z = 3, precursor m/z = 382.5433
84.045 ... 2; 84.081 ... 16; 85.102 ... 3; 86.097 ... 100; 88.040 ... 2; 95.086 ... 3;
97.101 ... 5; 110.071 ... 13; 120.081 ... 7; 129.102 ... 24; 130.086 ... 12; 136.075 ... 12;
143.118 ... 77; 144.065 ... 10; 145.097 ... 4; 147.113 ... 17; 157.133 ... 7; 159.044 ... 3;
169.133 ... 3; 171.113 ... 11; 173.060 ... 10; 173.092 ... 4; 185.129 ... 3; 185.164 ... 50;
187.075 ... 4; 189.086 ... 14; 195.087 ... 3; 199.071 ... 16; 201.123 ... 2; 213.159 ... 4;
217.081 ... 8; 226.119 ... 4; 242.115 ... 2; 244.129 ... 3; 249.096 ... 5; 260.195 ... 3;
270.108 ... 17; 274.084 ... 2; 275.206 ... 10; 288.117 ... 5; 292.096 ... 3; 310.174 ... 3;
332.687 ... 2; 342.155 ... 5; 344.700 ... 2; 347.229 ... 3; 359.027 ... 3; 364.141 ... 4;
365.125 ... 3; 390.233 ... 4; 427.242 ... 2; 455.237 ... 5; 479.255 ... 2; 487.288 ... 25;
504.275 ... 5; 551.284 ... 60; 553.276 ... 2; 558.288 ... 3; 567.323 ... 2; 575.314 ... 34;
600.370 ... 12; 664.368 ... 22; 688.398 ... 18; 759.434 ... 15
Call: GLDTAIANDKK, very strong
Molecular formula: C48H84N14O18
Intensity explained: 59%
Protein match: Metalloenzyme superfamily protein (SAMN05444388_10637, A0A1M5PSH9)
Residues: 40-50
Species: Flavobacterium johnsoniae
Measured neutral mass: 1144.608 Da
Residues the ladder does not order: G1-L2, D3-T4
Fragment annotation:
84.081 → imm K-NH3
86.097 → imm L/I
88.040 → imm D
129.102 → y1-H2O
130.086 → y1-NH3
143.118 → a2
145.097 → int TA-CO
147.113 → y1
157.133 → int AI-CO
171.113 → b2
173.092 → int TA
185.129 → int AI
189.086 → int DT-CO
199.071 → int DT-H2O
217.081 → int DT
244.129 → y4-NH3++
270.108 → int DTA-H2O
275.206 → y2
288.117 → int DTA
344.700 → y6++
390.233 → y3
479.255 → y9-H2O++
504.275 → y4
558.288 → y5-NH3
575.314 → y5
688.398 → y6
759.434 → y7

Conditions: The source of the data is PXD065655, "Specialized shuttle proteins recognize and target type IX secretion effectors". The biological material was derived from Flavobacterium johnsoniae. Recorded for this sample: strain: CJ1827 (streptomycin-resistant derivative of ATCC 17061); material: cell lysate; medium: Casitone Yeast Extract (CYE); extract: anti-GFP co-immunoprecipitation after DSSO cross-linking. Protease: trypsin. The instrument used was Q Exactive Plus. Processing: isotope clusters collapsed and converted to charge 1; other peaks left as measured.